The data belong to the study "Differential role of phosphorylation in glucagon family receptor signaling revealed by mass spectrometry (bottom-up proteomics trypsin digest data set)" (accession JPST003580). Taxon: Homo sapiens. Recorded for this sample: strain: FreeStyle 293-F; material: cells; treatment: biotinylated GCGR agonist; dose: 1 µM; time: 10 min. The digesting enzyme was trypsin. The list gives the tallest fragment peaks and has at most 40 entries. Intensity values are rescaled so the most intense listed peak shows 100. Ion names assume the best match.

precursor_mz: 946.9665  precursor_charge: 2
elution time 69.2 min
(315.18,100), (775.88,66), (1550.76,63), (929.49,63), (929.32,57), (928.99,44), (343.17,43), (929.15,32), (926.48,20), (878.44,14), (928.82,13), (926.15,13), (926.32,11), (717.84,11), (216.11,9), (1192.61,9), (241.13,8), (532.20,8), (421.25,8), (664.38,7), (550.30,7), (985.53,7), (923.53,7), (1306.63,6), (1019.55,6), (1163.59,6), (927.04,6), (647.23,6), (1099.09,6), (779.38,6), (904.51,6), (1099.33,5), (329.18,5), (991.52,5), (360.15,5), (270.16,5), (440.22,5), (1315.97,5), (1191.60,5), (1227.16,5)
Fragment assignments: 216.11 a1, 315.18 a2, 343.17 b2, 421.25 y3, 440.22 b3, 532.20 internal PFDGD, 550.30 y4, 647.23 internal PFDGDD, 775.88 y13++, 904.51 y7, 1019.55 y8, 1191.60 y10, 1306.63 y11, 1550.76 y13
Peptide call: (+57.02)-WVPFDGDDIQLEFVR [moderate, 75%]